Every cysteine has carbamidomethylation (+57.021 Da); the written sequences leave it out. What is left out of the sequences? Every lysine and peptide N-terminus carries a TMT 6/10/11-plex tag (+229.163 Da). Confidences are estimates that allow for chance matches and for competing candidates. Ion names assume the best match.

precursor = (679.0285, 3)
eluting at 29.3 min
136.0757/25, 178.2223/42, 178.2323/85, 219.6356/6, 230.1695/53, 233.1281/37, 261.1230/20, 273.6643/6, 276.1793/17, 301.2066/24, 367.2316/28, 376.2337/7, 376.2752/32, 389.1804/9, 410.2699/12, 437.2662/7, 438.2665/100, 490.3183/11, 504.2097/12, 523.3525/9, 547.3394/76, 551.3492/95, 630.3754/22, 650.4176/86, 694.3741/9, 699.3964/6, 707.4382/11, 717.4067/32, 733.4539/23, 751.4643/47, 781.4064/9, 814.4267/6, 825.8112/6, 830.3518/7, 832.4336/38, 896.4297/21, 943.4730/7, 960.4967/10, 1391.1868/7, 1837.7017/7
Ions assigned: 376.2752: y1 | 490.3183: y2 | 547.3394: y3 | 694.3741: y4 | 781.4064: y5 | 896.4297: y6 | 301.2066: b1 | 438.2665: b2 | 219.6356: b2 2+ | 551.3492: b3 | 276.1793: b3 2+ | 650.4176: b4 | 751.4643: b5 | 376.2337: b5 2+ | 630.3754: y4-CH4SO | 717.4067: y5-CH4SO | 832.4336: y6-CH4SO | 960.4967: y7-CH4SO | 733.4539: b5-H2O | 367.2316: b5-H2O 2+ | 410.2699: a2 | 523.3525: a3 | 233.1281: int(PY-CO) | 261.1230: int(PY) | 389.1804: int(PYQ) | 504.2097: int(PYQD) | 136.0757: imm(Y) | 230.1695: intact tag
Suggested sequence: AHLVTPYQDSM[Oxidation]GNK
How sure: near certain, 99%
Modified residues: oxidation on M11
Calculated mass: 2034.0610 Da
Mass error: +1.3 ppm
Explained intensity: 81%
Measured neutral mass: 2034.064 Da
Stretches of unproven order: P6-Q8

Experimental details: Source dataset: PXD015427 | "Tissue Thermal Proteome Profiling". The sample originates from Rattus norvegicus. Thermal proteome profiling is applied to tissues from animals dosed with the histone deacetylase inhibitor panobinostat, and to whole blood, to map proteome-wide thermal stability and organ-specific target and off-target engagement. Samples heated across a temperature range are multiplexed with TMT10 labels, so each run holds several temperature points. The proteins had been digested by trypsin. Precursors were fragmented using HCD; instrument: Q Exactive.